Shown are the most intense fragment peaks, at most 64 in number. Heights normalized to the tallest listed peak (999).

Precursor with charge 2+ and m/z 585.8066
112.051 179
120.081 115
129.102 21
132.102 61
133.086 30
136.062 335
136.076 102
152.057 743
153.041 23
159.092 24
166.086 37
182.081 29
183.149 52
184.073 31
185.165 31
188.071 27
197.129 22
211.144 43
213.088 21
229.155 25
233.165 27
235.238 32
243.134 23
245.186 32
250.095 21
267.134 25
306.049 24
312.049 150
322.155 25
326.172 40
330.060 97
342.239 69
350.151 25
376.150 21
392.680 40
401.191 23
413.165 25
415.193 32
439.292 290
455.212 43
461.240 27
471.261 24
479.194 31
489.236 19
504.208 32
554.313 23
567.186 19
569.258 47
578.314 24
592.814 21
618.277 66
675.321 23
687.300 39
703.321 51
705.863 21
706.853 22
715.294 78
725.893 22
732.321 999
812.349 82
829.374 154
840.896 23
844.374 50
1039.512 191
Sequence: YPDLENPPLL (prob. 98%)
Mods: none
Chemical formula: C55H83N11O17
Mass error: +1.5 ppm
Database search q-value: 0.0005
Taxon: Homo sapiens
Order taken from the database: Y1-D3
Fragment assignments:
* 732.321 = b_6
* 439.292 = y_4
* 1039.512 = b_9
* 829.374 = b_7
* 136.076 = imm. Y
* 812.349 = b_7-17
* 715.294 = b_6-17
* 342.239 = y_3
* 618.277 = b_5
* 132.102 = y_1
* 183.149 = int(PL-28)
* 569.258 = int(PDLEN)
* 455.212 = int(PDLE)
* 211.144 = int(PL)
* 326.172 = int(PDL)
* 245.186 = y_2
* 461.240 = a_4
* 243.134 = int(LE)
* 213.088 = int(PD)
* 376.150 = b_3
* 489.236 = b_4

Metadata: Material from Homo sapiens was analysed. Experimental condition: material: primary tumor tissue (rectum); clinical group: rectum adenocarcinoma; extract: HLA class I peptides (W6/32 immunoprecipitation). Protease treatment was omitted before the peptides were measured. Instrument: Orbitrap Ascend.